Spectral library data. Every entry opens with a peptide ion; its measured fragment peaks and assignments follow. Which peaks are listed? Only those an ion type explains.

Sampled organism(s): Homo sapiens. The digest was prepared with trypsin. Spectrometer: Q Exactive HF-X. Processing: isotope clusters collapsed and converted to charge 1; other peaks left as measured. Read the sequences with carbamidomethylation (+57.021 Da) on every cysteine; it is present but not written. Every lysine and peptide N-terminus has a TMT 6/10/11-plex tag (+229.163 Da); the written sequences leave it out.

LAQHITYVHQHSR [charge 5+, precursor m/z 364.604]
110.07 (100) [imm H]
136.08 (26) [imm Y]
175.12 (18) [y1]
230.17 (57) [cleaved tag]
262.15 (14) [y2]
266.13 (8) [int(QH)]
315.26 (11) [a1]
343.26 (21) [b1]
399.21 (13) [y3]
414.29 (17) [b2]
527.27 (20) [y4]
542.35 (26) [b3]
651.42 (7) [a4]
662.38 (8) [b4-NH3]
664.33 (34) [y5]
679.41 (23) [b4]
763.40 (6) [y6]
875.53 (10) [b6-H2O]
893.54 (6) [b6]
P(correct): 99%